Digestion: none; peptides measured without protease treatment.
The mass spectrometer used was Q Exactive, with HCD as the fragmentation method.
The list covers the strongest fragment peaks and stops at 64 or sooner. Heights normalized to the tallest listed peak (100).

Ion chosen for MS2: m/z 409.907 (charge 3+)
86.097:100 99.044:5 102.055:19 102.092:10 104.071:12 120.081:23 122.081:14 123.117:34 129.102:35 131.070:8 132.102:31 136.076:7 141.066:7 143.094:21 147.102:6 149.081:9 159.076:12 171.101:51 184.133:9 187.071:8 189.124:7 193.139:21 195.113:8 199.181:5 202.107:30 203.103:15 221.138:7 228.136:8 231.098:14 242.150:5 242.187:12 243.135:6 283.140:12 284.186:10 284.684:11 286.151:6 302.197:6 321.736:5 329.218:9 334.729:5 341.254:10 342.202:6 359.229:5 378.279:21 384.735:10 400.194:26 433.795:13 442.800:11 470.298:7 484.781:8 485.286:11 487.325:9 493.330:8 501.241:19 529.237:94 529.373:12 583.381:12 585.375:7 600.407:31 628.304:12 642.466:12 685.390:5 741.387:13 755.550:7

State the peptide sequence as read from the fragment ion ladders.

For the precursor at m/z 409.907 in charge state 3+, the neutral mass is 1226.699 Da.

y ladder from the C-terminus, baseline water + proton = 19.018:
y1 132.102: +113.084 = L/I
y3 359.229: +227.127 = possibly A + R, or L/I + N, or Q + V
y4 487.325: +128.096 = K
y5 600.407: +113.082 = L/I
Last y ion to whole peptide (MH+): 627.30 = a gap that this step does not resolve

The b series goes from the N-terminus, and its starting value is a proton (1.007):
b2 286.151: +285.144 = possibly E + R, or V + W
b3 400.194: +114.043 = N
b4 529.237: +129.043 = E
b5 628.304: +99.067 = V
b6 741.387: +113.083 = L/I

Partial sequence: <gap 285.144>NEVLK<gap 227.127>L. Mass does not tell L from I, so L stands for either.

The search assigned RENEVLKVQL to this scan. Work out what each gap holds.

The gap of 285.144 is RE, calculated 285.144.
The gap of 227.127 is VQ, calculated 227.127.
The whole peptide comes to 1226.698 Da, against 1226.699 measured.

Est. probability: 99%
Fragment ions: {"86.097": "immonium L/I", "102.055": "immonium E", "132.102": "y(1)", "242.150": "y(2)-H2O", "243.135": "y(2)-NH3", "286.151": "b(2)", "341.254": "internal VLK", "342.202": "y(3)-NH3", "359.229": "y(3)", "400.194": "b(3)", "470.298": "y(4)-NH3", "484.781": "b(8)++", "487.325": "y(4)", "501.241": "a(4)", "529.237": "b(4)", "583.381": "y(5)-NH3", "600.407": "y(5)", "628.304": "b(5)", "741.387": "b(6)"}